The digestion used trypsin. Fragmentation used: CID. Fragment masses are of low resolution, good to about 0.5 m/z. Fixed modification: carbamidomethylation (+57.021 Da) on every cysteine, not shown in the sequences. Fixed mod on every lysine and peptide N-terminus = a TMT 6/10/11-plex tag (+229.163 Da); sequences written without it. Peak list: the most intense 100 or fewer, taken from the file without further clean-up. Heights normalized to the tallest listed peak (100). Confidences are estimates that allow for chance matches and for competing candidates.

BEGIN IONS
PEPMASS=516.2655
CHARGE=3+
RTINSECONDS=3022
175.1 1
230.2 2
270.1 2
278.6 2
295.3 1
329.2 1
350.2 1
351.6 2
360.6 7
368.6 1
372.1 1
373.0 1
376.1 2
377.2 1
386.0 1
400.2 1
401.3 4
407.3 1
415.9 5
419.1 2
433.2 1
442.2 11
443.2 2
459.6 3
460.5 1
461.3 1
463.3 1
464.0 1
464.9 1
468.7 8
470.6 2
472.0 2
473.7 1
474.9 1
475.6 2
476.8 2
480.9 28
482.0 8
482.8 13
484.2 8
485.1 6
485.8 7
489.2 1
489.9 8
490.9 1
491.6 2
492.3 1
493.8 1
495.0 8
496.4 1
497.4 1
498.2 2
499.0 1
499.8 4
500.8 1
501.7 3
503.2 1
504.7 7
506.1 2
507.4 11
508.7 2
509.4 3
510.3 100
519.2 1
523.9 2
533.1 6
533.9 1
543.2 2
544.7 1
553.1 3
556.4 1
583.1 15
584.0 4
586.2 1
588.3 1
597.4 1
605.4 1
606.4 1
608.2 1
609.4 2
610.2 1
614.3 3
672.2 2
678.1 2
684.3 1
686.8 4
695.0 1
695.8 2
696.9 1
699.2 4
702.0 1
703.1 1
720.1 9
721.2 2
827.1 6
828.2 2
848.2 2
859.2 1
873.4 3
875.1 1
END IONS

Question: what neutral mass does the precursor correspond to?
1545.775 Da, from (m/z − 1.00728) × 3.

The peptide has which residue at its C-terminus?
Arginine, i.e. R.

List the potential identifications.
VLPCQHTFCR (99%)

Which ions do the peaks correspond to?
- y5++, 360.6
- b2+, 442.2
- b2+ 13C, 443.2
- b6++, 482.8
- y7++, 504.7
- prec-H2O+++, 510.3
- b7++, 533.1
- y8++, 553.1
- y4+, 583.1
- y4+ 13C, 584.0
- b9++, 686.8
- b4+, 699.2
- y5+, 720.1
- y5+ 13C, 721.2